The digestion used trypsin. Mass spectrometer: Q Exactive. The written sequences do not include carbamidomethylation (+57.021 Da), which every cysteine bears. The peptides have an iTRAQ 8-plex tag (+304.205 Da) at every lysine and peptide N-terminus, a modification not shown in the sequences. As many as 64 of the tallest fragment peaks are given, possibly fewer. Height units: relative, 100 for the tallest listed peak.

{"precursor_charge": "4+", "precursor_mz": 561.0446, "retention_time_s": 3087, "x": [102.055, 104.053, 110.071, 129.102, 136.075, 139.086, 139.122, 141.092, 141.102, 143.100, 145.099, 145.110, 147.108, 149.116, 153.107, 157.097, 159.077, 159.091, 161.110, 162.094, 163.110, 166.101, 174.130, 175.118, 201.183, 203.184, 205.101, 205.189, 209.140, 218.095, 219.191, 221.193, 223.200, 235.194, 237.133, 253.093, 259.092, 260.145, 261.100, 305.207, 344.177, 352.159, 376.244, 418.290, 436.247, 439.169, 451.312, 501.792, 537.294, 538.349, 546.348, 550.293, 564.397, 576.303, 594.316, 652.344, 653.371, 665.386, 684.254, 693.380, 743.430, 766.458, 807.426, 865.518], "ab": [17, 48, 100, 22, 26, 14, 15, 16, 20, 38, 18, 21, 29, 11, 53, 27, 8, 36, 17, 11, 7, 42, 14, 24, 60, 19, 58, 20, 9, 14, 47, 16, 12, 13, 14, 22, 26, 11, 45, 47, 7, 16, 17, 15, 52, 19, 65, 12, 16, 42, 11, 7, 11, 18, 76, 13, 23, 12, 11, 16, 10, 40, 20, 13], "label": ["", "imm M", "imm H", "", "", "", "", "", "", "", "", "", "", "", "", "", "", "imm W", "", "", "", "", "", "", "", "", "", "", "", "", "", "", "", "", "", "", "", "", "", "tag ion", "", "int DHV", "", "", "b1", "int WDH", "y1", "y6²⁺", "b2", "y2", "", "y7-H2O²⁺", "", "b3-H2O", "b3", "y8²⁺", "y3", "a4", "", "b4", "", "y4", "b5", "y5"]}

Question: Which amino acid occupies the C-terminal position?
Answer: Residue: lysine (K).

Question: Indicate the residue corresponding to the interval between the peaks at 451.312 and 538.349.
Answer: The peaks are 87.037 apart, matching serine (S) with residue mass 87.032.

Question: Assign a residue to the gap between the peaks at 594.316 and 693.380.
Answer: The spacing comes out at 99.064. That corresponds to valine (V), residue mass 99.068.

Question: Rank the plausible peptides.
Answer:
1) MTGVNMWDHVLDSK [high, 99%]

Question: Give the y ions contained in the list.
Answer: y1, y2, y3, y4, y5, y6 and y8.